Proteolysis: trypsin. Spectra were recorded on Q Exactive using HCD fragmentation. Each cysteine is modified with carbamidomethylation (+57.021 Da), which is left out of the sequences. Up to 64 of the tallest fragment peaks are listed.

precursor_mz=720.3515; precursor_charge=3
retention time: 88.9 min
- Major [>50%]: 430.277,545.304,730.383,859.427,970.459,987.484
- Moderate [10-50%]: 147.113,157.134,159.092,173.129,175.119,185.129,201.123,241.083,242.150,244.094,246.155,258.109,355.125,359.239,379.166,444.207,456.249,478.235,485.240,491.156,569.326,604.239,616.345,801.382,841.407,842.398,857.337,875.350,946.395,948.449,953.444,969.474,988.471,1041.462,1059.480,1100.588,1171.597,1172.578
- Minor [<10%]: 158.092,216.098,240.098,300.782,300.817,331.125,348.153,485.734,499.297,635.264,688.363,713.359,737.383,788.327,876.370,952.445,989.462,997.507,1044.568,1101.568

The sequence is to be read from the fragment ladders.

The uncharged mass of the precursor at m/z 720.3515 (3+) is 2158.033 Da.

From a start of water plus a proton (19.018), the y ions read from the C-terminal end:
y1 175.119: +156.101 = R
y2 246.155: +71.036 = A
y3 359.239: +113.084 = L/I
y4 430.277: +71.038 = A
y5 545.304: +115.027 = tentatively D
y6 616.345: +71.041 = A
y7 730.383: +114.038 = N
y8 859.427: +129.044 = E
y9 987.484: +128.057 = Q
y11 1171.597: +184.113 = a gap that could be A + L/I
MH+ exceeds the last y ion by 987.44, corresponding to residues not identified by this step

In the b series, reading runs from the N-terminus and begins at a proton (1.007):
b2 201.123: +200.116 = a gap that could be L/I + S, or T + V
b4 444.207: +243.084 = a gap that could be D + Q, or E + N, or G + W
b5 604.239: +160.032 = C(+57.02)
b7 788.327: +184.088 = a gap that could be P + S
b8 875.350: +87.023 = S
b10 1059.480: +184.130 = a gap that could be A + L/I
b11 1172.578: +113.098 = L/I

Joining the ladders at b 875.350 and y 1171.597: 113.10 = L/I
Joining the ladders at b 1059.480 and y 1171.597: 71.03 = A

From these steps alone: (200.116 Da)(243.084 Da)C(184.088 Da)SLALQENA(115.027 Da)ALAR. Any L could be I.

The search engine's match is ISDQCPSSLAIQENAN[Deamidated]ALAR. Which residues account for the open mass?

200.116 = IS (calculated 200.116)
243.084 = DQ (calculated 243.086)
184.088 = PS (calculated 184.085)
115.027 = N[Deamidated] (calculated 115.027)
Total: 2158.032 Da calculated, 2158.033 Da from the precursor.

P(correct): 0.99
Peaks accounted for:
internal-LA-CO	157.134
y1-NH3	158.092
a2	173.129
y1	175.119
internal-LA	185.129
b2	201.123
internal-DQ-CO	216.098
internal-QE-H2O	240.098
internal-IQ	242.150
internal-DQ	244.094
y2	246.155
internal-QE	258.109
internal-SDQ	331.125
y3	359.239
y4	430.277
b4	444.207
internal-PSSLA	456.249
y9-H2O++	485.240
y9-NH3++	485.734
internal-SDQC	491.156
y5	545.304
internal-PSSLAI	569.326
b5	604.239
y6	616.345
y7-NH3	713.359
y7	730.383
b7	788.327
y8-H2O	841.407
y8-NH3	842.398
b8-H2O	857.337
y8	859.427
b8	875.350
y9-H2O	969.474
y9-NH3	970.459
y9	987.484
b10-H2O	1041.462
b10	1059.480
y11	1171.597
b11	1172.578